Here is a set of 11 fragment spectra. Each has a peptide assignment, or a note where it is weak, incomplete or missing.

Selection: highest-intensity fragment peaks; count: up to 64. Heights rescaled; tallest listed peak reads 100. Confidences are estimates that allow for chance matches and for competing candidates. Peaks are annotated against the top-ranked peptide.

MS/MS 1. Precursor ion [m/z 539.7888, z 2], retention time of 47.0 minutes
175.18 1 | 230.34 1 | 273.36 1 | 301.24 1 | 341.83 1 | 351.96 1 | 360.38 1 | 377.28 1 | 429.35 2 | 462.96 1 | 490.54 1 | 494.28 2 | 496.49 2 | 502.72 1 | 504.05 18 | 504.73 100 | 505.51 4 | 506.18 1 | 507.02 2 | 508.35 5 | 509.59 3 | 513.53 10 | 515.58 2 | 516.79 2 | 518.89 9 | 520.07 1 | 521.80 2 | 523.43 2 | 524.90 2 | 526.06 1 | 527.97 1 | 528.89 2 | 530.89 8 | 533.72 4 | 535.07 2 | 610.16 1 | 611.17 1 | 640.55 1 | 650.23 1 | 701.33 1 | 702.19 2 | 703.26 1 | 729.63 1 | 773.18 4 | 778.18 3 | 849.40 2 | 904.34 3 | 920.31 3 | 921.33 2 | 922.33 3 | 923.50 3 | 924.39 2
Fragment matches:
parent-H2O++	530.89
b5+	702.19
b5+ M+1	703.26
b6+	773.18
y7+	778.18
b7+	904.34
Candidate sequences:
#1 [+229.1629]-AGALC[+57.0215]AMR (45%)
#2 none of these (55%)

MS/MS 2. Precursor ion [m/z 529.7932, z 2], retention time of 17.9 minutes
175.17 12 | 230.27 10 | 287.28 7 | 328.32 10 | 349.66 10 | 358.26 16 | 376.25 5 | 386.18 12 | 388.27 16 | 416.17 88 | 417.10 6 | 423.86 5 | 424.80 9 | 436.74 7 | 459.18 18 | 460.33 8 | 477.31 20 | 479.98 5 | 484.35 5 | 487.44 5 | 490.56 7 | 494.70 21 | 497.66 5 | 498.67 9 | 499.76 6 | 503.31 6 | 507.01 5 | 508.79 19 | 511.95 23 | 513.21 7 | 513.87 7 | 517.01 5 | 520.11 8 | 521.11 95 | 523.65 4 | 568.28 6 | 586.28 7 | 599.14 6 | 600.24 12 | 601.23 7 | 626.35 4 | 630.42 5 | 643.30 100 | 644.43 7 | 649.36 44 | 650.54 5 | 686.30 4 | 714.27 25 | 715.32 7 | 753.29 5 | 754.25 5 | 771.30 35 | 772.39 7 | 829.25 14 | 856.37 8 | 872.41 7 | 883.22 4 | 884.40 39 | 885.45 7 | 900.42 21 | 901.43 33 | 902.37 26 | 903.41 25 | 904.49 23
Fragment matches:
y1+	175.17
y7++	358.26
b3+	459.18
parent-H2O++	521.11
b5-H2O+	599.14
y6+	600.24
a6+	686.30
b6+	714.27
b7-H2O+	753.29
b7+	771.30
a8+	856.37
b8+	884.40
b8+ M+1	885.45
Candidate sequences:
#1 [+229.1629]-GGDASPGLR (75%)
#2 none of these (25%)

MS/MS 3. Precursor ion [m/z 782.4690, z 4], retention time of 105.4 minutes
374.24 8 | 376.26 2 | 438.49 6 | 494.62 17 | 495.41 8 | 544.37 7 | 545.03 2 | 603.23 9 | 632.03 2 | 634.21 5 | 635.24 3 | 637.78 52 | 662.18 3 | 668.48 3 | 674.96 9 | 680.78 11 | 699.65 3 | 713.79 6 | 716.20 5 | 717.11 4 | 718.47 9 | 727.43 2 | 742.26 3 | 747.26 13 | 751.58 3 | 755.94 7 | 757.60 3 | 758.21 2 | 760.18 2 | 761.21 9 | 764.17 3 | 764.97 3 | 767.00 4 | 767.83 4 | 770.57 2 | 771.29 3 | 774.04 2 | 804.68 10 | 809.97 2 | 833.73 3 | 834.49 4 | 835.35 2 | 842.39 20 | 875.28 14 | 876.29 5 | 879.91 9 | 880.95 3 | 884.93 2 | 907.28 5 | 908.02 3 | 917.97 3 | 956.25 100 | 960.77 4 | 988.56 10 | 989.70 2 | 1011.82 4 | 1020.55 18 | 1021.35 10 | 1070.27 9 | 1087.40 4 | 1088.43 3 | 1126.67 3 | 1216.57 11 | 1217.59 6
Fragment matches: no ion series assigned
Candidate sequences: no peptide assigned

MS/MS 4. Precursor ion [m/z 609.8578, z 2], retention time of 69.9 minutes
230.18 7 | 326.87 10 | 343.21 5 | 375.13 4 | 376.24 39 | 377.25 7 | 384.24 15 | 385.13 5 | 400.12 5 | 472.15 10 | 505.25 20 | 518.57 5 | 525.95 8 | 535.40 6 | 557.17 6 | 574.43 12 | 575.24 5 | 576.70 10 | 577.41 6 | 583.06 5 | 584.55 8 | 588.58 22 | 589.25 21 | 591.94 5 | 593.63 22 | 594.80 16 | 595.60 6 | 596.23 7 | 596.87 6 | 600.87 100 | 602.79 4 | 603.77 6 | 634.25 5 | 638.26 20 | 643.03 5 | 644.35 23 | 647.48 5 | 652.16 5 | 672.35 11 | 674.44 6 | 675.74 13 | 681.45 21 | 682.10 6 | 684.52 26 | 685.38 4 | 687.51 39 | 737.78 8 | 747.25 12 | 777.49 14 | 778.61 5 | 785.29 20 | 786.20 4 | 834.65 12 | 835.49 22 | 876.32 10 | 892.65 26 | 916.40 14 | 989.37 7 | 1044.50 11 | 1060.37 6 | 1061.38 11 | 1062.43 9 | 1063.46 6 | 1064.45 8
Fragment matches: no ion series assigned
Candidate sequences: unassigned

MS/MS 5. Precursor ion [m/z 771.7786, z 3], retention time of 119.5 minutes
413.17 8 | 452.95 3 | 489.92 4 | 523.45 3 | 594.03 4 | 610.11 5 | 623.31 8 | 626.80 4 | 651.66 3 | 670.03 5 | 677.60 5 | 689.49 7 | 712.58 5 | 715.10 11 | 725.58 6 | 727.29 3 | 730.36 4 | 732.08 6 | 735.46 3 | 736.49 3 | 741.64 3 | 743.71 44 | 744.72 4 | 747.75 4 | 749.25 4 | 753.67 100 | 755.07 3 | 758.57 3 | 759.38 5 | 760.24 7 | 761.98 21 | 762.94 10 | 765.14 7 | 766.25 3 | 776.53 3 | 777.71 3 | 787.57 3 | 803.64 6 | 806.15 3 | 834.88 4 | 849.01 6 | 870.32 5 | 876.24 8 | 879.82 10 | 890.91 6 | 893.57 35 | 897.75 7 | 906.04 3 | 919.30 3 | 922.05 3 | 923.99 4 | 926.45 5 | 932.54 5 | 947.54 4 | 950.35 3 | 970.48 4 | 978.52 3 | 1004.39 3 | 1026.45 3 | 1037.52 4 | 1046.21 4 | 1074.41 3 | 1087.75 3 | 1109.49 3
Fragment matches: no ion series assigned
Candidate sequences: no peptide assigned

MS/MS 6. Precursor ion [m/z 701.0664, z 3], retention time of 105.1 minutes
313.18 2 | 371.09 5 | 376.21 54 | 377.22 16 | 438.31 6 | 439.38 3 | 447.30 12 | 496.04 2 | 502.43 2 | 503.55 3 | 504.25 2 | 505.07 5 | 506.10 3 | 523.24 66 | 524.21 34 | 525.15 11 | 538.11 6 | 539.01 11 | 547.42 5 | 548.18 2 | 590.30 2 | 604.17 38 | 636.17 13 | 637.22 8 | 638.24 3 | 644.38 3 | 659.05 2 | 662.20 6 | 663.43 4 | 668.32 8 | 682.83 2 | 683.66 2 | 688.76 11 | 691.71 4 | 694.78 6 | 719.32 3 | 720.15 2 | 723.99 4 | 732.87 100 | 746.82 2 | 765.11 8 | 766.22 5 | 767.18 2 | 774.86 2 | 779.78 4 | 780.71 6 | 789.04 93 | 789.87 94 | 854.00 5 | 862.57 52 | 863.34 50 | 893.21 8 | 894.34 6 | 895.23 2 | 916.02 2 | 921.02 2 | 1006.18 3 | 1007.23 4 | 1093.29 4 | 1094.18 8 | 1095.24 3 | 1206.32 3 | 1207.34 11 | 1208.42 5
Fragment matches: no ion series assigned
Candidate sequences: unidentified

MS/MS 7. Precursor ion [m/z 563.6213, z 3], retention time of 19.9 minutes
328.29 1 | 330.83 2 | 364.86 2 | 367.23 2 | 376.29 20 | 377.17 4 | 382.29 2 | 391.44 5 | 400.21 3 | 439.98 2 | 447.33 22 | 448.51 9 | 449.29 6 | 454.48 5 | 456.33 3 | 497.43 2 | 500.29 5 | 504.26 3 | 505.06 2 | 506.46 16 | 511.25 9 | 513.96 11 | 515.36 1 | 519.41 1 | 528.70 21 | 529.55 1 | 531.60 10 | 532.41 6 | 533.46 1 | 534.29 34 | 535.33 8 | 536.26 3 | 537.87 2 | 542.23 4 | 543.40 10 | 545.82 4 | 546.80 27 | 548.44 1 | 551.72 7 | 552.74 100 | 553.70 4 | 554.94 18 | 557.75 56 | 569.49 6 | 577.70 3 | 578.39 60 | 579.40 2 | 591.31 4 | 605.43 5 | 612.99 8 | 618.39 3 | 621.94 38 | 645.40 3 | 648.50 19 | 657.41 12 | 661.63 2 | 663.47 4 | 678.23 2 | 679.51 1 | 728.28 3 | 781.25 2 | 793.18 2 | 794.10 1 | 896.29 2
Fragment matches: no ion series assigned
Candidate sequences: not identified

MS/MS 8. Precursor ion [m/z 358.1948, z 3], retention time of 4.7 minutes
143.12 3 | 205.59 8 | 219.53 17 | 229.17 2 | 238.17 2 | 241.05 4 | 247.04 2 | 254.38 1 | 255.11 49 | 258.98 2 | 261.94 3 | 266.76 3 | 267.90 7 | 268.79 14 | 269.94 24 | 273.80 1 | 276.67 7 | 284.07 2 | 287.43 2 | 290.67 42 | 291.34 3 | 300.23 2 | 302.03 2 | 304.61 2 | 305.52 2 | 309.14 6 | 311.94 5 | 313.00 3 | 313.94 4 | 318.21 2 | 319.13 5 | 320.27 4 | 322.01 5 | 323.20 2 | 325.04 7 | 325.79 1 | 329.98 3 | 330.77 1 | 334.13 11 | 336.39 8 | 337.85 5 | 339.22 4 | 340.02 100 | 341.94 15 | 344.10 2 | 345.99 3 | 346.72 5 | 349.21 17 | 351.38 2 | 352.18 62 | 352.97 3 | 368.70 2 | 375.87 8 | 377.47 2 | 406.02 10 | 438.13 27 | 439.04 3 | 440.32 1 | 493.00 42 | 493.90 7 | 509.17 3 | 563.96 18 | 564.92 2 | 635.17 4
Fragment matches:
b2++	219.53
b3++	255.11
b4++	290.67
y3+	319.13
b5++	334.13
parent-H2O+++	352.18
y4+	406.02
b2+	438.13
b2+ M+1	439.04
y5+	493.00
y5+ M+1	493.90
b3+	509.17
y6+	563.96
y6+ M+1	564.92
y7+	635.17
Candidate sequences:
#1 [+229.1629]-AHAASSSGR (55%)
#2 none of these (45%)

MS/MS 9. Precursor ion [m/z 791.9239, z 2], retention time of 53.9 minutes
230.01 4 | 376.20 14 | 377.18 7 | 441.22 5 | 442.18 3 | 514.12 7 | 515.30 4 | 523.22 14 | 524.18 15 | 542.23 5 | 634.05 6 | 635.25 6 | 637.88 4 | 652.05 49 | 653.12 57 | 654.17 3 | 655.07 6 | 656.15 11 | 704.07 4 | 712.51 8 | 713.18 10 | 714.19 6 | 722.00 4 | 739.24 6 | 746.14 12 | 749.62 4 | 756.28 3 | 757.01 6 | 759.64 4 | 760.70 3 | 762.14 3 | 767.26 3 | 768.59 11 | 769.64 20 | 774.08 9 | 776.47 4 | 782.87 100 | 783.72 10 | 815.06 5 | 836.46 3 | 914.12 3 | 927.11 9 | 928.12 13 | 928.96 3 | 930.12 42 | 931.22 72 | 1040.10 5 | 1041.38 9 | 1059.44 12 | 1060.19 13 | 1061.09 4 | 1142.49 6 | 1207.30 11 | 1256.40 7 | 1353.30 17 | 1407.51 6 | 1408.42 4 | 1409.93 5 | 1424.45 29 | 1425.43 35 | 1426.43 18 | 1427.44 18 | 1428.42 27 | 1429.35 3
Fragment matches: no ion series assigned
Candidate sequences: no peptide assigned

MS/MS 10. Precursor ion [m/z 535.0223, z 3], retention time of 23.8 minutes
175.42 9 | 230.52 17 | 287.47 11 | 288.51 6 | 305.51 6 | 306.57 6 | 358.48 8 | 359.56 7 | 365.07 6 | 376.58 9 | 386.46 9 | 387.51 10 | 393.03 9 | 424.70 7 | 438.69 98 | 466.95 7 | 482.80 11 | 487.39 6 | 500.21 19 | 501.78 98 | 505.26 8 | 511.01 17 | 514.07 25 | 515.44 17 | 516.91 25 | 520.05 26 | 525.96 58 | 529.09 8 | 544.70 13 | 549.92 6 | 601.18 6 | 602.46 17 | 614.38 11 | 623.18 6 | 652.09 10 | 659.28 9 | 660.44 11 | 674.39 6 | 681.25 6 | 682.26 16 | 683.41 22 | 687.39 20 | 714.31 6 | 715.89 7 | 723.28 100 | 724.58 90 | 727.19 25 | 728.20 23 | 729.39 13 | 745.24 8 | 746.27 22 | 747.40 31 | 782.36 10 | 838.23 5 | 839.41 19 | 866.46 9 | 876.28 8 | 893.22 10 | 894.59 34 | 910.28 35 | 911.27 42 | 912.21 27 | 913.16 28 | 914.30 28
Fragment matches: no ion series assigned
Candidate sequences: no peptide assigned

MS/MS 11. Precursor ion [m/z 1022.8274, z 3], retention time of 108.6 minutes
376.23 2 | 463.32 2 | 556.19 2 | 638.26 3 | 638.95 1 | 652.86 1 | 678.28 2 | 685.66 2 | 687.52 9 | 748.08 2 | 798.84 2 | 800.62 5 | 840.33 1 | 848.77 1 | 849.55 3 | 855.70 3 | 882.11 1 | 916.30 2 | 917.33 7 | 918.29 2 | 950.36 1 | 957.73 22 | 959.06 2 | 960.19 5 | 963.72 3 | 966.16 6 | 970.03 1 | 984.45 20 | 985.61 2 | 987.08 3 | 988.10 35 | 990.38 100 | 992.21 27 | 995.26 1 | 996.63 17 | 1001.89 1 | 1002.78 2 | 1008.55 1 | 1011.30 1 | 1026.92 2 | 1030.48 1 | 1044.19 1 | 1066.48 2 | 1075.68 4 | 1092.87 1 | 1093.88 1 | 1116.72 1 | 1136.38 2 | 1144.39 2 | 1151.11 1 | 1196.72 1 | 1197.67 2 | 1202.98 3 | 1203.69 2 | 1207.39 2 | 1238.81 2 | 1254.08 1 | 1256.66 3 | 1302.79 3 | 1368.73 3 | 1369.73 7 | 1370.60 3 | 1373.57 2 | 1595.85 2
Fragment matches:
y1+	376.23
y2+	463.32
b3+	556.19
b10-H3PO4++	687.52
b12-H3PO4++	800.62
y15-NH3++	957.73
y15++	966.16
parent-H3PO4+++	990.38
b16-H3PO4++	1026.92
b7+	1136.38
b20++	1302.79
y21++	1368.73
y10+	1369.73
y10+ M+1	1370.60
y12+	1595.85
Candidate sequences:
#1 [+229.1629]-TPQPC[+57.0215]S[+79.9663]RPAS[+79.9663]PEPELLPELDSK[+229.1629] (85%)
#2 [+229.1629]-T[+79.9663]PQPC[+57.0215]SRPAS[+79.9663]PEPELLPELDSK[+229.1629] (10%)
Too few site-determining ions to place the modification firmly.
Precursor mass error: +0.5 ppm; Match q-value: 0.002; From protein: Kinesin-like protein KIF1A (Kif1a, P33173)

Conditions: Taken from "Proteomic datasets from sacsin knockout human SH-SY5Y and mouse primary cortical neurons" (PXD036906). Species: Mus musculus. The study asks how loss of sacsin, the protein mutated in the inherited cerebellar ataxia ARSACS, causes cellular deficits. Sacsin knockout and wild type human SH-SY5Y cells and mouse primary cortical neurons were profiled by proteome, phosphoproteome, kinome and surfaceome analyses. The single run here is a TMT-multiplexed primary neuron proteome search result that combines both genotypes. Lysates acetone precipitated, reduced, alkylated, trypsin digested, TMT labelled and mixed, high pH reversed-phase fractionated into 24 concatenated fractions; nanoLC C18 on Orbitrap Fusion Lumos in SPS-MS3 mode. Enzymatic digestion was performed using trypsin. Fragmentation was done with CID. MS2 resolution: low (0.5 m/z tolerance).